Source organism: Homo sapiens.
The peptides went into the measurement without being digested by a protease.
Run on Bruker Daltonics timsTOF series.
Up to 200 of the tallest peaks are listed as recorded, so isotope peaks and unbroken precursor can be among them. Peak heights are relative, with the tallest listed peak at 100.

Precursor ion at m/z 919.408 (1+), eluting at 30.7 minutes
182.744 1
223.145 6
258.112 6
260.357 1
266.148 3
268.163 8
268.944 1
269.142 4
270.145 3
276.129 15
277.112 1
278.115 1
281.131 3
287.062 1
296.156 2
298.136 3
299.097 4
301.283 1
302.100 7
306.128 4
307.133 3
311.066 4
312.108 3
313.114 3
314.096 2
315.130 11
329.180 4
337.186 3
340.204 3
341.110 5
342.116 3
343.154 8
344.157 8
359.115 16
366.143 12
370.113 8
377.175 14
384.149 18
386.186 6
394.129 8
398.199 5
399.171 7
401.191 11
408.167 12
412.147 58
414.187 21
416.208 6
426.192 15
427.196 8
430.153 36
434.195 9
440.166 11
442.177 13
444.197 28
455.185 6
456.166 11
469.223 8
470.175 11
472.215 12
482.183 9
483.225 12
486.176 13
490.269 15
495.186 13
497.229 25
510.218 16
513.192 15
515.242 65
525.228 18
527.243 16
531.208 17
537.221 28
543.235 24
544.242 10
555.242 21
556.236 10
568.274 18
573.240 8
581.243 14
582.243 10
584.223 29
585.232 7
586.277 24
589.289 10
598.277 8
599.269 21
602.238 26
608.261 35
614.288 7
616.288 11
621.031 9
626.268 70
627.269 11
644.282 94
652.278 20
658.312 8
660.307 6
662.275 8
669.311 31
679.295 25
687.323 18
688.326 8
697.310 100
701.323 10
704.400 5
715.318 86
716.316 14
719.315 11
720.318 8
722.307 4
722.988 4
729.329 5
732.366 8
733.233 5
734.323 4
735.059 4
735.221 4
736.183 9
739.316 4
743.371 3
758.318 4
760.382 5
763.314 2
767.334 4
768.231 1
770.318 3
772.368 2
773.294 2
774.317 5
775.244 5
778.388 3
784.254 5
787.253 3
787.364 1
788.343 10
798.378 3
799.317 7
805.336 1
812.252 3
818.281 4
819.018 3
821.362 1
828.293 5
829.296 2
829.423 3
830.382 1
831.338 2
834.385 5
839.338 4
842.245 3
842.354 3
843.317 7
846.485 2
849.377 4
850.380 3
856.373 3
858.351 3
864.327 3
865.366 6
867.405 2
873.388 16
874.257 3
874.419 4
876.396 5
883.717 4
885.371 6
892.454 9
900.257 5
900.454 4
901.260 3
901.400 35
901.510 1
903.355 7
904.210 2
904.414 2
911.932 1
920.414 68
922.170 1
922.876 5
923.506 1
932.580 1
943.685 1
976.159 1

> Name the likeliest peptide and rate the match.
#1 AEGGDLTAW (confidence 99%)

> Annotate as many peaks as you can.
276.13 is y2 | 377.18 is y3 | 490.27 is y4 | 719.32 is y7 | 258.11 is b3 | 315.13 is b4 | 430.15 is b5 | 543.24 is b6 | 644.28 is b7 | 715.32 is b8 | 701.32 is y7-H2O | 830.38 is y8-H2O | 412.15 is b5-H2O | 525.23 is b6-H2O | 626.27 is b7-H2O | 697.31 is b8-H2O | 515.24 is a6 | 616.29 is a7 | 687.32 is a8 | 901.40 is parent-H2O | 343.15 is int GGDL | 359.12 is int EGGD | 544.24 is b6 isotope | 627.27 is b7-H2O isotope | 688.33 is a8 isotope | 716.32 is b8 isotope | 720.32 is y7 isotope

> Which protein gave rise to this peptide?
WD repeat-containing protein 53 (WDR53, Q7Z5U6), residues 28 to 36.

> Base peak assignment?
The peak at m/z 697.310 is assigned to b8-H2O, which represents the first 8 residues (AEGGDLTA), charge 1+ after loss of water.

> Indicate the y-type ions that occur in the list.
y2, y3, y4 and y7.

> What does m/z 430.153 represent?
The peak at m/z 430.153 belongs to b5, i.e. the first 5 residues (AEGGD), charge 1+.